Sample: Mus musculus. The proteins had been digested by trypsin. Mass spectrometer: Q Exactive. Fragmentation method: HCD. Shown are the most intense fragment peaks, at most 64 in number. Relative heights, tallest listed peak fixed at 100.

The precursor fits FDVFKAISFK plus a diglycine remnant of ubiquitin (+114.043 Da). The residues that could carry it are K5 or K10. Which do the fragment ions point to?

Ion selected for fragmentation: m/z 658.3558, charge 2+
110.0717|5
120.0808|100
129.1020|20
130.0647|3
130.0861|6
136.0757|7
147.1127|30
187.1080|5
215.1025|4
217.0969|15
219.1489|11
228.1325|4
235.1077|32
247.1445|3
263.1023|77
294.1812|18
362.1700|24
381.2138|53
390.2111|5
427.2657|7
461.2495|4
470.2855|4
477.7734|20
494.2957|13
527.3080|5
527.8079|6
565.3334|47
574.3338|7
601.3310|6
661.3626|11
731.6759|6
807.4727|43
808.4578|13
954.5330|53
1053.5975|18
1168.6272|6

The modification is placed on K5, which gives FDVFK[+114.0429]AISFK. A modification at K5 accounts for y1 at 147.1127, y3 at 381.2138 and y5 at 565.3334, whereas one at K10 does not.

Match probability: 0.99
Peak labels: Imm-F = 120.0808, y1-H2O = 129.1020, y1-NH3 = 130.0861, y1 = 147.1127, int(DV-CO) = 187.1080, int(DV) = 215.1025, int(VF-CO) = 219.1489, a2 = 235.1077, int(VF) = 247.1445, b2 = 263.1023, y2 = 294.1812, b3 = 362.1700, y3 = 381.2138, int(FK[+114.0429]) = 390.2111, int(K[+114.0429]AI) = 427.2657, int(FK[+114.0429]A) = 461.2495, y7++ = 477.7734, y4 = 494.2957, y8++ = 527.3080, y8++ isotope = 527.8079, y5 = 565.3334, int(FK[+114.0429]AI) = 574.3338, y6 = 807.4727, y7 = 954.5330, y8 = 1053.5975, y9 = 1168.6272